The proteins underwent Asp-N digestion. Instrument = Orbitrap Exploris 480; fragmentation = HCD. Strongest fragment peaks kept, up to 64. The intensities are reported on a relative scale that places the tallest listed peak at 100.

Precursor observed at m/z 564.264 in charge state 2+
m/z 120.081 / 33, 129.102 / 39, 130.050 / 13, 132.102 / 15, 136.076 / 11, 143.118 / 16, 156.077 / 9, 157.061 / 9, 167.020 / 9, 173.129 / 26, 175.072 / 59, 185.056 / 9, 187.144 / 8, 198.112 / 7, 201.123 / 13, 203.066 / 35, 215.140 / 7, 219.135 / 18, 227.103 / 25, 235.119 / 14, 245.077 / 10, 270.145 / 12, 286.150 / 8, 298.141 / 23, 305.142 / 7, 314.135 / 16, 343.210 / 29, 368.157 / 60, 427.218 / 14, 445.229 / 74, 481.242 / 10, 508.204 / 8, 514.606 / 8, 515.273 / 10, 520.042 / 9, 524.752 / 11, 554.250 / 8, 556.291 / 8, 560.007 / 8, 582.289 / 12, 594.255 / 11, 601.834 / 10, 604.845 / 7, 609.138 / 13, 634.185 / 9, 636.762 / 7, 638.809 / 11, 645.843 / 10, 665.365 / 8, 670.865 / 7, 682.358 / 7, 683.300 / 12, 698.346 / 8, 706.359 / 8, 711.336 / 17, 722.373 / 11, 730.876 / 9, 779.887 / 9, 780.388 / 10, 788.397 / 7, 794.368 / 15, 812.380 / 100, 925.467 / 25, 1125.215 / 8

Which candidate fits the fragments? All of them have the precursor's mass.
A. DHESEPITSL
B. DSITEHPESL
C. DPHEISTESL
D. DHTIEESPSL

DSITEHPESL (B). Matches among the b and y ions: 2 for A, 9 for B, 2 for C and 2 for D.

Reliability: 99%
What each peak is: 132.102 = y1; 175.072 = a2; 185.056 = b2-H2O; 187.144 = internal-IT-CO; 201.123 = y2-H2O; 203.066 = b2; 215.140 = internal-IT; 219.135 = y2; 227.103 = internal-PE; 235.119 = internal-HP; 298.141 = b3-H2O; 314.135 = internal-PES; 368.157 = internal-TEH; 427.218 = y4-H2O; 445.229 = y4; 481.242 = internal-ITEH; 582.289 = y5; 683.300 = b6; 711.336 = y6; 794.368 = y7-H2O; 812.380 = y7; 925.467 = y8